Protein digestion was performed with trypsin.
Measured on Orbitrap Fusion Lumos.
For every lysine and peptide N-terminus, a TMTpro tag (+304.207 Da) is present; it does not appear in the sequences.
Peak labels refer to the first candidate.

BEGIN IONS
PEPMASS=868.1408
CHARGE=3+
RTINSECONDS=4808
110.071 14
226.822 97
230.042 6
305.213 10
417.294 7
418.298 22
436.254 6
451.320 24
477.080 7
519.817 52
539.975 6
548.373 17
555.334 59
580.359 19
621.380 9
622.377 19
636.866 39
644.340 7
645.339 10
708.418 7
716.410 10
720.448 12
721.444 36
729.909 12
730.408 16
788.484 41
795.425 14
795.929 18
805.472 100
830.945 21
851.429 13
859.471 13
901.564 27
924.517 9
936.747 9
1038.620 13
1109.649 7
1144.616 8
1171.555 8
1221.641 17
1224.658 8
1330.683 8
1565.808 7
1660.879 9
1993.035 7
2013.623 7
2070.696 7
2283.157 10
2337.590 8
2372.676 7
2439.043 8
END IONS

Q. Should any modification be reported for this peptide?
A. No reportable modification.

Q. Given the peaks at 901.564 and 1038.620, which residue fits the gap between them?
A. The peaks are 137.056 apart, matching histidine (H) with residue mass 137.059.

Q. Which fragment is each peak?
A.
H immonium	110.071
intact tag	305.213
b1	418.298
y1	451.320
b7(2+)	519.817
b8(2+)	555.334
y2	580.359
b9(2+)	636.866
y3	708.418
b10(2+)	729.909
b10(2+) 13C	730.408
b5	788.484
b11(2+)	795.425
b11(2+) 13C	795.929
y4	805.472
b12(2+)	830.945
y11(2+)	851.429
b6	901.564
y5-H2O	924.517
b7	1038.620
b8	1109.649
y7	1144.616
y8	1330.683
b12	1660.879

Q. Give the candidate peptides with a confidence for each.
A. LAALDLHAYWMAHPQEK (0.99)